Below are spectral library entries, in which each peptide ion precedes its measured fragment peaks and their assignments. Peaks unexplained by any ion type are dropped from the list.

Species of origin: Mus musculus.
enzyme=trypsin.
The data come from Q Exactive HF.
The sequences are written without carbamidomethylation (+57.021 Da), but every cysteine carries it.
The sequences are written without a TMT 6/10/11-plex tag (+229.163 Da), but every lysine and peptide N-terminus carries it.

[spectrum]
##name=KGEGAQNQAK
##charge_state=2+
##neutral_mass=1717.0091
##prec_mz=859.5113
230.17, 10000 [intact tag]; 376.28, 3543 [y1]; 447.31, 2258 [y2]; 515.31, 699 [b6 2+]; 558.34, 716 [y3-NH3]
559.43, 1551 [a1]; 572.33, 728 [b7 2+]; 575.37, 653 [y3]; 587.43, 2927 [b1]; 644.45, 331 [b2]
689.41, 1374 [y4]; 745.50, 437 [a3]; 773.49, 1372 [b3]; 830.51, 1002 [b4]; 850.50, 289 [precursor-H2O 2+]
851.00, 1175 [precursor-NH3 2+]; 873.55, 1077 [a5]; 901.55, 943 [b5]; 945.53, 1064 [y7]; 1029.61, 967 [b6]
1131.60, 1512 [y9]; 1143.65, 1539 [b7]; 1271.71, 1164 [b8]; 1342.74, 805 [b9]
Confidence: very high, 99%

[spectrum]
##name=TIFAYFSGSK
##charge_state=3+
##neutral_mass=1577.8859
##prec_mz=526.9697
120.08, 10000 [imm F]; 136.08, 5918 [imm Y]; 230.17, 4109 [intact tag]; 303.22, 294 [a1]; 331.22, 2311 [b1]
376.28, 2896 [y1]; 416.31, 739 [a2]; 444.30, 3274 [b2]; 463.31, 1656 [y2]; 520.33, 2598 [y3]
563.37, 1359 [a3]; 589.35, 298 [y4-H2O]; 591.37, 5732 [b3]; 607.36, 2416 [y4]; 634.41, 771 [a4]
662.41, 4243 [b4]; 754.43, 298 [y5]; 797.48, 271 [a5]; 825.47, 861 [b5]
Confidence: very high, 99%

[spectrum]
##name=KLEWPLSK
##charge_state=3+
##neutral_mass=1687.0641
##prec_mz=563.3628
159.09, 1994 [imm W]; 230.17, 10000 [intact tag]; 294.22, 2349 [b1 2+]; 350.76, 1078 [b2 2+]; 376.28, 3988 [y1]
415.28, 8010 [b3 2+]; 463.31, 4318 [y2]; 508.32, 1197 [b4 2+]; 556.85, 565 [b5 2+]; 576.39, 2062 [y3]
587.43, 1442 [b1]; 673.45, 5473 [y4]; 700.51, 722 [b2]; 801.56, 861 [a3]; 829.55, 2099 [b3]
859.53, 870 [y5]; 987.64, 700 [a4]; 1015.63, 506 [b4]
Confidence: very high, 99%

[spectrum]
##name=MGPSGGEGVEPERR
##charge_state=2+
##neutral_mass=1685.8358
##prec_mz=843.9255
157.11, 441 [y1-H2O]; 158.09, 605 [y1-NH3]; 175.12, 9195 [y1]; 199.11, 566 [int. EP-CO]; 227.10, 596 [int. EP]
230.17, 10000 [intact tag]; 313.21, 564 [y2-H2O]; 314.19, 624 [y2-NH3]; 331.22, 848 [y2]; 333.22, 2641 [a1]
361.21, 3010 [b1]; 383.20, 850 [int. PER]; 418.23, 2034 [b2]; 540.29, 1121 [y4-NH3]; 557.32, 1107 [y4]
574.32, 239 [a4]; 602.32, 640 [b4]; 716.36, 580 [b6]; 835.41, 1838 [precursor-NH3 2+]; 902.42, 1790 [b8]
973.50, 820 [a9]; 1001.49, 1382 [b9]; 1102.54, 748 [a10]; 1130.53, 2263 [b10]; 1356.63, 238 [b12]
Confidence: very high, 99%